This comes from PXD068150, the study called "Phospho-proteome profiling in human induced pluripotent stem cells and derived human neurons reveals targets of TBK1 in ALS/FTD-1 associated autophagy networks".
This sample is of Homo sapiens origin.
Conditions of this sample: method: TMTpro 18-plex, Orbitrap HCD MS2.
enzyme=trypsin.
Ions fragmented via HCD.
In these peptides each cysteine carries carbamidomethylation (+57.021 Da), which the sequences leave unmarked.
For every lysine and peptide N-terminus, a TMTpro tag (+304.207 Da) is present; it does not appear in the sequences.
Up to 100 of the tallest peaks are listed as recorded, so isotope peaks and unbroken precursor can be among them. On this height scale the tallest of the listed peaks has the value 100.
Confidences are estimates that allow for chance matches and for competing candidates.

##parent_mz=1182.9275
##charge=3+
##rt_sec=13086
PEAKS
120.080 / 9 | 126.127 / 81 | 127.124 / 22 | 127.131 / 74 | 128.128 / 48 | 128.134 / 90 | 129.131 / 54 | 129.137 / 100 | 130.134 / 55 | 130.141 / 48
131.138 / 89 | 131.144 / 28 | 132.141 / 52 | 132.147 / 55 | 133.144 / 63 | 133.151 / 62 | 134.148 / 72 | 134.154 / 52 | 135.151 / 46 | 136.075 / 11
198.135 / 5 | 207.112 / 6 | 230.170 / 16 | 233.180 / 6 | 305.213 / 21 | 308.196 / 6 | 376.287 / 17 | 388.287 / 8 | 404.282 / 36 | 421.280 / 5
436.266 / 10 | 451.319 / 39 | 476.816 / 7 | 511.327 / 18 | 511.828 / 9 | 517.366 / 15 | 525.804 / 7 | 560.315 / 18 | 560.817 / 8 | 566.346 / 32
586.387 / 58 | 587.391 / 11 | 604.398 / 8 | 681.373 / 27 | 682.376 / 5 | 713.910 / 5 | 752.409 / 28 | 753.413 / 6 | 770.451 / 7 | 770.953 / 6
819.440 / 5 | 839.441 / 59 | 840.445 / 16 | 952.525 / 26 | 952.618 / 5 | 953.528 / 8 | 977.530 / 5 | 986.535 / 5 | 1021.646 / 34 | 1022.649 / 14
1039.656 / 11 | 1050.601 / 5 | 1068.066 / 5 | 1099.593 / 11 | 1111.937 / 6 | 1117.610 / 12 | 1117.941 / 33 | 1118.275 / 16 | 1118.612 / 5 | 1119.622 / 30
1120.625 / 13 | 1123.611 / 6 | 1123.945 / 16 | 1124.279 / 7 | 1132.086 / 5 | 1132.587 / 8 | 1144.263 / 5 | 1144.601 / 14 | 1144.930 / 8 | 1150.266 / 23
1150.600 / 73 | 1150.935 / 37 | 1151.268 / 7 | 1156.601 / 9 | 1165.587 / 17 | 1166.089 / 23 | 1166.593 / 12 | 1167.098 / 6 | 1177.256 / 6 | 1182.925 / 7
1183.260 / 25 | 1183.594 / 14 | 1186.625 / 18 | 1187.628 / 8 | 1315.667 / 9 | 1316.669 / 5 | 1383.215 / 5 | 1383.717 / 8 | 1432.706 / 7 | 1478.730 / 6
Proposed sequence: VLS(+79.97)PLRS(+79.97)PPLIGSESAYESFLSADDK [99%]
Molecular formula: C140[13C]14H248N32[15N]4O54P2 | Mass error: +0.4 ppm | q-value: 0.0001 | Protein match: Microtubule-associated protein 1B (MAP1B, P46821) | Location: 1394-1419 | Measured neutral mass: 3545.761 Da
Fragment annotation: 120.080 [immonium F], 126.127 [reporter ion], 127.124 [reporter ion], 127.131 [reporter ion], 128.128 [reporter ion], 128.134 [reporter ion], 129.131 [reporter ion], 129.137 [reporter ion], 130.134 [reporter ion], 130.141 [reporter ion], 131.138 [reporter ion], 131.144 [reporter ion], 132.141 [reporter ion], 132.147 [reporter ion], 133.144 [reporter ion], 133.151 [reporter ion], 134.148 [reporter ion], 134.154 [reporter ion], 135.151 [reporter ion], 136.075 [immonium Y], 305.213 [intact tag], 308.196 [internal-PPL], 376.287 [a1], 404.282 [b1], 421.280 [internal-PPLI], 451.319 [y1], 476.816 [b6-H3PO4++], 517.366 [b2], 525.804 [b6++], 560.315 [b7-H3PO4++], 560.817 [b7-H3PO4++ M+1], 566.346 [y2], 586.387 [b3-H3PO4], 587.391 [b3-H3PO4 M+1], 681.373 [y3], 682.376 [y3 M+1], 713.910 [b10-H3PO4++], 752.409 [y4], 753.413 [y4 M+1], 770.451 [b11-H3PO4++], 770.953 [b11-H3PO4++ M+1], 819.440 [b11++], 839.441 [y5], 840.445 [y5 M+1], 952.525 [y6], 952.618 [b6-H3PO4], 953.528 [y6 M+1], 1050.601 [b6], 1099.593 [y7], 1119.622 [b7-H3PO4], 1120.625 [b7-H3PO4 M+1], 1132.086 [b18-H3PO4++], 1132.587 [b18-H3PO4++ M+1], 1150.266 [prec-H3PO4+++], 1150.600 [prec-H3PO4+++ M+1], 1150.935 [prec-H3PO4+++ M+2], 1151.268 [prec-H3PO4+++ M+3], 1165.587 [y19++], 1166.089 [y19++ M+1], 1166.593 [y19++ M+2], 1167.098 [y19++ M+3], 1177.256 [prec-NH3+++], 1182.925 [prec+++], 1183.260 [prec+++ M+1], 1183.594 [prec+++ M+2], 1186.625 [y8], 1187.628 [y8 M+1], 1315.667 [y9], 1316.669 [y9 M+1], 1383.215 [y23-H3PO4++], 1383.717 [y23-H3PO4++ M+1], 1478.730 [y10]